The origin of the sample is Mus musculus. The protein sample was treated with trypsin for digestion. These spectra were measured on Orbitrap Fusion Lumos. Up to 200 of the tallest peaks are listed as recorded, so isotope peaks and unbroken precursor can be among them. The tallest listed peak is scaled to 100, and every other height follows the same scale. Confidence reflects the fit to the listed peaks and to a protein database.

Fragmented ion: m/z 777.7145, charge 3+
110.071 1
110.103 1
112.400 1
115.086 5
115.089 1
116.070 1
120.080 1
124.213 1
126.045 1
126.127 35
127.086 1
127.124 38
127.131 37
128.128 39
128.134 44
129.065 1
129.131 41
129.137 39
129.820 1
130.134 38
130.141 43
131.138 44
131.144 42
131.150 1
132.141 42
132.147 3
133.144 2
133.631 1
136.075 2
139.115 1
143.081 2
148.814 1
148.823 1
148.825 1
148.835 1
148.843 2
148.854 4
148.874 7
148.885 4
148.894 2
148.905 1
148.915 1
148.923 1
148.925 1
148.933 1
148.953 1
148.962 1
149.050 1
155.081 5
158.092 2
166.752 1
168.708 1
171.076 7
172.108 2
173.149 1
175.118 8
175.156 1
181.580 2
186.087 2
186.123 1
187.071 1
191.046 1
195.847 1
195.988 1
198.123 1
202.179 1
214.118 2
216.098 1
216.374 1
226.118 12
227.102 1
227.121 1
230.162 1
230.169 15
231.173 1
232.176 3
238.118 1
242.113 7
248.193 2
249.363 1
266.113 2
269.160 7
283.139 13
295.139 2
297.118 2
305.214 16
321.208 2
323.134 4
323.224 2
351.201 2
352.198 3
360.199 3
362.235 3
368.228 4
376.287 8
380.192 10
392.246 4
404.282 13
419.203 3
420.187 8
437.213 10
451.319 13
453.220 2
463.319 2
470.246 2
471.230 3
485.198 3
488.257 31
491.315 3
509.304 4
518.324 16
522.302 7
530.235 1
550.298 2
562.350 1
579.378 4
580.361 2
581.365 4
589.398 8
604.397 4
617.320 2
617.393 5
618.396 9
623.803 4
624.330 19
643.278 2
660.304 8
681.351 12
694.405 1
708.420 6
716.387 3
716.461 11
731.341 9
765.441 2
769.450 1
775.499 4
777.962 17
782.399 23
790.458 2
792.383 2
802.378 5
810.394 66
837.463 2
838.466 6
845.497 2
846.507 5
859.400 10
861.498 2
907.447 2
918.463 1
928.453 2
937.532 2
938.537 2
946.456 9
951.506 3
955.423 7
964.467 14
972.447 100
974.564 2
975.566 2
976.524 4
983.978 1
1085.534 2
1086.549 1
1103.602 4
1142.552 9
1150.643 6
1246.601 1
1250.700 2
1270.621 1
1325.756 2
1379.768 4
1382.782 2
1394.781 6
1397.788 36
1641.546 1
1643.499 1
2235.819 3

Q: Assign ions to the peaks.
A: 115.086 (internal AA-28), 120.080 (Imm-F), 126.127 (reporter), 127.086 (internal PG-28), 127.124 (reporter), 127.131 (reporter), 128.128 (reporter), 128.134 (reporter), 129.065 (internal GA), 129.131 (reporter), 129.137 (reporter), 130.134 (reporter), 130.141 (reporter), 131.138 (reporter), 131.144 (reporter), 131.150 (reporter), 132.141 (reporter), 132.147 (reporter), 133.144 (reporter), 143.081 (internal AA), 155.081 (internal PG), 158.092 (y1-17), 171.076 (internal P(+15.99)G), 175.118 (y1), 186.087 (internal QG), 187.071 (internal GE), 198.123 (internal PQ-28), 226.118 (internal PQ), 227.102 (internal EP), 227.121 (internal PQ+i), 242.113 (internal P(+15.99)GA), 283.139 (internal GPQ), 305.214 (cleaved tag), 360.199 (y3), 362.235 (b1), 380.192 (internal PGPQ), 437.213 (internal PGPQG), 470.246 (y4-18), 471.230 (y4-17), 485.198 (internal P(+15.99)GAAGD), 488.257 (y4), 509.304 (b2), 550.298 (internal PGPQGI), 624.330 (b3), 643.278 (y6-17), 660.304 (y6), 681.351 (b4), 731.341 (y7), 782.399 (a5), 792.383 (b5-18), 802.378 (y8), 810.394 (b5), 859.400 (y9), 907.447 (b6), 946.456 (b7-18), 955.423 (y10-17), 964.467 (b7), 972.447 (y10), 1085.534 (y11), 1142.552 (y12), 1246.601 (b10), 1270.621 (y13)

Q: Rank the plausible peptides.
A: (+304.21)-GFDGEPGPQGIP(+15.99)GAAGDQGQR (confidence 90%)

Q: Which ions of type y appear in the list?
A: y1, y3, y4, y6, y7, y8, y9, y10, y11, y12 and y13.

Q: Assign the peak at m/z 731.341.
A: The peak at m/z 731.341 belongs to y7, i.e. the last 7 residues (AGDQGQR), charge 1+.

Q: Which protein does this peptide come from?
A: Collagen alpha-1(IX) chain (Col9a1, Q05722), residues 487 to 507.